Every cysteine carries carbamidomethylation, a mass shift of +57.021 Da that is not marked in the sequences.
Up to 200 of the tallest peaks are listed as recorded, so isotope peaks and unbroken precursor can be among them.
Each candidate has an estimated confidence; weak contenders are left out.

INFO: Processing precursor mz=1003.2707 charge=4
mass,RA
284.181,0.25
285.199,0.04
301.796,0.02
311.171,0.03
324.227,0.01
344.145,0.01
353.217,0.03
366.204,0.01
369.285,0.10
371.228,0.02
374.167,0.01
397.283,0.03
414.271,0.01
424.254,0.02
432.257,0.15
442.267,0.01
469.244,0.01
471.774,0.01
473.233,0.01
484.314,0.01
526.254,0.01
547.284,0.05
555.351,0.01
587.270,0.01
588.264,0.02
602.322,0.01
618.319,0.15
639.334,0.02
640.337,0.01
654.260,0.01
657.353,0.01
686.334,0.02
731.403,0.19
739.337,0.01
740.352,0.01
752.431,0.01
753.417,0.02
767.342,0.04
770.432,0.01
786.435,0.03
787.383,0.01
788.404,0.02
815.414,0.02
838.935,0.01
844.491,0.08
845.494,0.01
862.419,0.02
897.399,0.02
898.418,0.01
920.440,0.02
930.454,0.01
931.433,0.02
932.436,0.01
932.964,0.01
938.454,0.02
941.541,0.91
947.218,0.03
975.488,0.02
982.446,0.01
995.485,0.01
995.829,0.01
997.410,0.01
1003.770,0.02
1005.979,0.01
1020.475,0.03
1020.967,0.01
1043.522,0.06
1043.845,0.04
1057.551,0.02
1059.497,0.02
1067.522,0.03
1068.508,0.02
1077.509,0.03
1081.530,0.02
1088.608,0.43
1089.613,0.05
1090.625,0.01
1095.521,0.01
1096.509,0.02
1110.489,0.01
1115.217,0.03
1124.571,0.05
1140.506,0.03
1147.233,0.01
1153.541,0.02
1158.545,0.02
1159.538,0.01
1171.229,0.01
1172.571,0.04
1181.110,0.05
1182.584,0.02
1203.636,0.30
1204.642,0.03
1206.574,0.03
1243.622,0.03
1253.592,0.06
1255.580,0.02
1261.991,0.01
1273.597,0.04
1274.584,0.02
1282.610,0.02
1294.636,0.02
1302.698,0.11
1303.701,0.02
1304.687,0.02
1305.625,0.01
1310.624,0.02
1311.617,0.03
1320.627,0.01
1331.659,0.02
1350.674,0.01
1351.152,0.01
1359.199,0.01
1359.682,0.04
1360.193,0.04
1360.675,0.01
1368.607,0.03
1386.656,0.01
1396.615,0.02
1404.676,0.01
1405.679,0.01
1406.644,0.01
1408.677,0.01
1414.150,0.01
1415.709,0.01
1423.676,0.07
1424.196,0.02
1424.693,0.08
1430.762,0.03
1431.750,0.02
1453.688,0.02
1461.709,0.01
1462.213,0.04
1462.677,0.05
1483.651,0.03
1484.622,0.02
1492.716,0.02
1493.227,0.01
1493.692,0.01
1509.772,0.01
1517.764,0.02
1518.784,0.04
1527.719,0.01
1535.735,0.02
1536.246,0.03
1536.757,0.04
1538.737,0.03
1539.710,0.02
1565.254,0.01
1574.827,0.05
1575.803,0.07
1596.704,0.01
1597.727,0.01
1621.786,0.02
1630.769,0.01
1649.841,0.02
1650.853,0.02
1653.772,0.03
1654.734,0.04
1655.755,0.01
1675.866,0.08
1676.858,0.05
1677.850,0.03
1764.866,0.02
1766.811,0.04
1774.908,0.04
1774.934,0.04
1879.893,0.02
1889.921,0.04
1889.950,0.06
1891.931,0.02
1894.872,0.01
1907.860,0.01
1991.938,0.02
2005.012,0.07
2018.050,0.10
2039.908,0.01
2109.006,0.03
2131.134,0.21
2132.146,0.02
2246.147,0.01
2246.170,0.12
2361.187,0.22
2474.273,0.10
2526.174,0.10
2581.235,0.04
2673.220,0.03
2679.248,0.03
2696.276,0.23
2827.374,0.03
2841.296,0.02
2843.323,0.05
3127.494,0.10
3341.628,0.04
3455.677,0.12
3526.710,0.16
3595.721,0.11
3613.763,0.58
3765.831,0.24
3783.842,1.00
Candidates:
#1 LIGLSANTLGSHEGWIN[Deamidated]DIKDVTGSQVDFPIIADKER: probable, 95%
Elemental formula: C177H281N47O59; Theoretical neutral mass: 4009.0433 Da; Intensity explained: 65%; Bonds covered: 28 of 36; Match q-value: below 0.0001; From protein: Thioredoxin domain-containing protein (SMACR_07435, A0A8S8ZLW2); Position in protein: 73-109; Taxon: Sordaria macrospora; Order not shown by the fragments: G3-L4, S11-E13, G14-W15, G24-S25, K35-R37
Explained peaks: 324.23 = internal-PII | 344.15 = internal-IN[Deamidated]D | 366.20 = y6++ | 369.29 = a4 | 371.23 = internal-IGLS | 374.17 = internal-SANT | 397.28 = b4 | 432.26 = y3 | 484.31 = b5 | 547.28 = y4 | 555.35 = b6 | 602.32 = y10++ | 618.32 = y5 | 731.40 = y6 | 752.43 = b8-H2O | 753.42 = b8-NH3 | 770.43 = b8 | 844.49 = y7 | 845.49 = y7 M+1 | 941.54 = y8 | 1057.55 = y19-NH3++ | 1088.61 = y9 | 1089.61 = y9 M+1 | 1090.63 = y9 M+2 | 1172.57 = y21-NH3++ | 1181.11 = y21++ | 1203.64 = y10 | 1204.64 = y10 M+1 | 1302.70 = y11 | 1303.70 = y11 M+1 | 1359.20 = y24++ | 1430.76 = y12 | 1461.71 = b28++ | 1518.78 = b15-H2O | 1535.74 = y27++ | 1536.25 = y27++ M+1 | 1536.76 = y27++ M+2 | 1574.83 = y14 | 1649.84 = b16 | 1650.85 = b16 M+1 | 1675.87 = y15 | 1676.86 = y15 M+1 | 1677.85 = y15 M+2 | 1764.87 = b17 | 1774.93 = y16 | 1879.89 = b18 | 1889.95 = y17 | 2018.05 = y18 | 2131.13 = y19 | 2132.15 = y19 M+1 | 2246.17 = y20 | 2361.19 = y21 | 2474.27 = y22 | 3127.49 = y28 | 3341.63 = y30 | 3455.68 = y31 | 3526.71 = y32 | 3595.72 = y33-H2O | 3613.76 = y33 | 3765.83 = y35-H2O | 3783.84 = y35

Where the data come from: Origin (species): Sordaria macrospora. Conditions of this sample: strain: R19027 (wild type); genotype: wild type; genome: PRJNA391581; material: mycelium; time: 7 days; medium: BMM liquid medium; method: trypsin digestion, pH 8. Peptides were generated by digestion with trypsin.